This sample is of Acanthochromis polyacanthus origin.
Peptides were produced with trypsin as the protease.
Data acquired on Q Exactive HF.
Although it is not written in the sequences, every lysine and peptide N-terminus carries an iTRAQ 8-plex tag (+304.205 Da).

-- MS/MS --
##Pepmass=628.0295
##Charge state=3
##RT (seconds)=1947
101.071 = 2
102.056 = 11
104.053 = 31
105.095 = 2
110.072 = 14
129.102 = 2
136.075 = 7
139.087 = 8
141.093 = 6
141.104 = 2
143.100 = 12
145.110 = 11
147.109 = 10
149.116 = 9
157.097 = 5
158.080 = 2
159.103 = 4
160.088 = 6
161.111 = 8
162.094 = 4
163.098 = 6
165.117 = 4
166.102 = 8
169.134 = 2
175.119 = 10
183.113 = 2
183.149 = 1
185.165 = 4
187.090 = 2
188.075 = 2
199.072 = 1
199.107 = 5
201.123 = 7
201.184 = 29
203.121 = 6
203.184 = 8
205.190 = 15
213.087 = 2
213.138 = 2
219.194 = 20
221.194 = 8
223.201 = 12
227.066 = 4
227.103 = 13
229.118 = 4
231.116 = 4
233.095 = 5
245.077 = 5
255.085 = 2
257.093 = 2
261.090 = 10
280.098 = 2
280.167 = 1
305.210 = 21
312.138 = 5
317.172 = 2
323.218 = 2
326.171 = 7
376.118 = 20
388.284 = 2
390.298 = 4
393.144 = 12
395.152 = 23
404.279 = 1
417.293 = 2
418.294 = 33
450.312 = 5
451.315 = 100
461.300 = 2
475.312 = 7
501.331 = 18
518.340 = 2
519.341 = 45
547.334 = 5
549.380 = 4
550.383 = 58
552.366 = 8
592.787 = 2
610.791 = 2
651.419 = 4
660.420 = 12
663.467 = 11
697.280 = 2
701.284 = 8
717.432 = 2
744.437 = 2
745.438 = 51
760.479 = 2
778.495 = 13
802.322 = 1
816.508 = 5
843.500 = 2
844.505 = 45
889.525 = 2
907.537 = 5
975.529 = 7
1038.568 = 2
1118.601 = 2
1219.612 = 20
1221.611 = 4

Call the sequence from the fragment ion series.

At charge 3+, a precursor m/z of 628.0295 gives a neutral mass of 1881.067 Da.

Starting from water plus a proton (19.018), the y series reads from the C-terminus:
y1 451.315: +432.297 = K(+304.21)
y2 550.383: +99.068 = V
y3 663.467: +113.084 = L/I
y4 778.495: +115.028 = D
y5 907.537: +129.042 = E
y6 1038.568: +131.031 = M
Final y -> MH+: 843.51 = a gap, left open

b series | from N-terminus | start H+ (1.007):
b1 418.294: +417.287 = L/I with the terminal +304.21
b2 519.341: +101.047 = T
b4 745.438: +226.097 = a mass that would fit E + P
b5 844.505: +99.067 = V
b ion 1219.612: +375.107 = a gap, left open
Subtract the last b ion from the whole peptide (MH+, less water): 644.45 = a gap, left open

These singly charged ions give only part of the sequence: LT[226.097 Da]VMEDLVK. Any L could be I.

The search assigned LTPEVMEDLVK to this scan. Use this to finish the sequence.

PE weighs 226.095, for the gap of 226.097.
The peptide's calculated mass is 1881.074 Da.

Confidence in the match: high
Fragment matches: {"y1": 451.315, "y2": 550.383, "b4": 745.438, "b5": 844.505, "b2": 519.341, "b1": 418.294, "immonium M": 104.053, "cleaved tag": 305.210, "b8": 1219.612, "int MED": 376.118, "b2-H2O": 501.331, "int PE": 227.103, "y4": 778.495, "y3": 663.467, "immonium E": 102.056, "int ME": 261.090, "int PEV": 326.171, "int EV-CO": 201.123, "int VM-CO": 203.121, "int TP": 199.107, "int ED": 245.077, "a5": 816.508, "y5": 907.537, "int ME-CO": 233.095, "int VM": 231.116, "int EV": 229.118, "a1": 390.298, "int ED-H2O": 227.066, "y6": 1038.568, "y5-H2O": 889.525, "y4-H2O": 760.479}